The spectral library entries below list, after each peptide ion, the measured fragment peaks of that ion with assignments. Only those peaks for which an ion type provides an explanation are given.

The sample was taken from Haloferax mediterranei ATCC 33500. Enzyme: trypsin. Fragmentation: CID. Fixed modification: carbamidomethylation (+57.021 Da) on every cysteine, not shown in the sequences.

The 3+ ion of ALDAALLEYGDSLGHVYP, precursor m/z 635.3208
mz:70.064 ab:125 = P immonium,
mz:72.079 ab:106 = V immonium,
mz:86.096 ab:472 = L/I immonium,
mz:102.055 ab:62 = E immonium,
mz:116.070 ab:999 = y1+,
mz:136.075 ab:532 = Y immonium,
mz:157.132 ab:438 = a2+,
mz:185.127 ab:196 = b2+,
mz:227.173 ab:71 = internal LL,
mz:243.133 ab:29 = internal LE,
mz:256.164 ab:60 = internal AAL,
mz:258.108 ab:170 = internal DAA,
mz:279.133 ab:83 = y2+,
mz:294.156 ab:49 = internal GHV,
mz:298.210 ab:49 = internal ALL,
mz:300.153 ab:104 = b3+,
mz:371.192 ab:191 = b4+,
mz:407.237 ab:27 = internal LGHV,
mz:442.226 ab:113 = b5+,
mz:555.311 ab:219 = b6+,
mz:572.275 ab:56 = y5+,
mz:666.318 ab:57 = y12-H2O++,
mz:668.391 ab:57 = b7+,
mz:797.440 ab:38 = b8+,
mz:887.427 ab:40 = y8+,
mz:944.451 ab:62 = y9+,
mz:1107.502 ab:34 = y10+,
mz:1236.571 ab:28 = y11+
Confidence: very strong, 99%